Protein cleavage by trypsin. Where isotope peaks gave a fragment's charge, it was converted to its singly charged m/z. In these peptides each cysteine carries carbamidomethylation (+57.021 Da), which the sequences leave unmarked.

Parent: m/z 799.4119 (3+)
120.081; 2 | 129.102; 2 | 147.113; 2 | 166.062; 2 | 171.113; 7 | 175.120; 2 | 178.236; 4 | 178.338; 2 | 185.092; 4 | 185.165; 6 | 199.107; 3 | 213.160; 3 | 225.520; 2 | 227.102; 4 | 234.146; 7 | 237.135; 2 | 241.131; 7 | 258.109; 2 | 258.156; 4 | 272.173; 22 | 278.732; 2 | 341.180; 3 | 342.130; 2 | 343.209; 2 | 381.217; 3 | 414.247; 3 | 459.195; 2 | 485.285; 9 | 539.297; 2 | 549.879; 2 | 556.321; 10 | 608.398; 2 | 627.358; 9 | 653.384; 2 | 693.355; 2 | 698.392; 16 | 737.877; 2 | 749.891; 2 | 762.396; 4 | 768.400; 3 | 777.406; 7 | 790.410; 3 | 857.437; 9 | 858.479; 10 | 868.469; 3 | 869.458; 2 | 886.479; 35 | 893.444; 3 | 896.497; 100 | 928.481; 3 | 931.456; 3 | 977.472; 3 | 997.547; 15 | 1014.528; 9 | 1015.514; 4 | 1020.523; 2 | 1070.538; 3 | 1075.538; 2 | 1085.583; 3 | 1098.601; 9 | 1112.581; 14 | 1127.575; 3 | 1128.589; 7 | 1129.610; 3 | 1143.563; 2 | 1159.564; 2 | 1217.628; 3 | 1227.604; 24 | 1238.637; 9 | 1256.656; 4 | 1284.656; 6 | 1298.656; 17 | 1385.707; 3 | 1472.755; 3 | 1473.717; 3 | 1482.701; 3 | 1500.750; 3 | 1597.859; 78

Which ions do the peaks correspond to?
* 175.120 = y1
* 272.173 = y2
* 343.209 = y3
* 414.247 = y4
* 485.285 = y5
* 556.321 = y6
* 627.358 = y7
* 698.392 = y8
* 896.497 = y10
* 997.547 = y11
* 1098.601 = y12
* 1284.656 = y14
* 258.156 = b2
* 539.297 = b5
* 886.479 = b8
* 1112.581 = b10
* 1227.604 = b11
* 1298.656 = b12
* 1500.750 = b14
* 241.131 = b2-NH3
* 868.469 = b8-H2O
* 869.458 = b8-NH3
* 171.113 = internal TP-CO
* 185.092 = internal PS
* 199.107 = internal TP
* 227.102 = internal PE
* 342.130 = internal PEN[Deamidated]
* 120.081 = Imm-F

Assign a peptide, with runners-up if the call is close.
TRPPSLFSPEN[Deamidated]ATTPTAAAAAAPR
Reliability: 99%

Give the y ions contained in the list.
y1, y2, y3, y4, y5, y6, y7, y8, y10, y11, y12 and y14.